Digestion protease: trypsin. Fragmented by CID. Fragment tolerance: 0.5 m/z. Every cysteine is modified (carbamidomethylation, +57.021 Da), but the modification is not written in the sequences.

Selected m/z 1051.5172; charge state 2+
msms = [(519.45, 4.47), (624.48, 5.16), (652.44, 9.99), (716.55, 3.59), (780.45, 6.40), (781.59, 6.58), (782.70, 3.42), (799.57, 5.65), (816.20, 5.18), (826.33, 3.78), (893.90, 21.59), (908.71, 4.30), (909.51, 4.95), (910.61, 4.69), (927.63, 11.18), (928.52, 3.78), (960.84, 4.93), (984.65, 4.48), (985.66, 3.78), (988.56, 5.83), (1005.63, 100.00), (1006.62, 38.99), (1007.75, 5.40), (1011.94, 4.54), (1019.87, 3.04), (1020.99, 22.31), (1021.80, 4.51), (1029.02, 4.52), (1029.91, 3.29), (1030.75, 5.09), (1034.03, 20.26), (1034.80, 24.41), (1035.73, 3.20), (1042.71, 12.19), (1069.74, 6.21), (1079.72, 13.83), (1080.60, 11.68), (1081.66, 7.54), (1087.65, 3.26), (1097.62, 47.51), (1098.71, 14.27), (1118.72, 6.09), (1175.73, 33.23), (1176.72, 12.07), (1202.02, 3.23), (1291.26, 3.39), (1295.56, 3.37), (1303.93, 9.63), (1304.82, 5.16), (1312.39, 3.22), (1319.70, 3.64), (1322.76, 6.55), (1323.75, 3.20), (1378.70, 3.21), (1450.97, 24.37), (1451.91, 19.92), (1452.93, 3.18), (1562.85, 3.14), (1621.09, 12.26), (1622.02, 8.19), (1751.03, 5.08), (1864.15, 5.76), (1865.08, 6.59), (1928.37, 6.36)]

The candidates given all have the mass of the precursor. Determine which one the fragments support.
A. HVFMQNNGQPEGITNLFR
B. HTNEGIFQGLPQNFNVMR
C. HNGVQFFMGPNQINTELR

It is B, HTNEGIFQGLPQNFNVMR. Matched b and y ion counts: 3 for A, 18 for B and 1 for C.

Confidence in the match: 99%
Explained peaks: {"519.45": "y(4)", "780.45": "y(6) +NF", "908.71": "y(7) +Q", "1005.63": "y(8) +P", "1118.72": "y(9) +L", "1175.73": "y(10) +G", "1303.93": "y(11) +Q", "1450.97": "y(12) +F", "1621.09": "y(14) +GI", "1864.15": "y(16) +NE", "652.44": "b(6)", "799.57": "b(7) +F", "927.63": "b(8) +Q", "984.65": "b(9) +G", "1097.62": "b(10) +L", "1322.76": "b(12) +PQ", "988.56": "y(8)-NH3", "781.59": "b(7)-H2O", "909.51": "b(8)-H2O", "1079.72": "b(10)-H2O", "624.48": "a(6)", "1069.74": "a(10)", "1042.71": "parent-H2O²⁺", "928.52": "b(8) isotope", "1006.62": "y(8) isotope", "1098.71": "b(10) isotope", "1323.75": "b(12) isotope", "1451.91": "y(12) isotope", "1622.02": "y(14) isotope", "1865.08": "y(16) isotope"}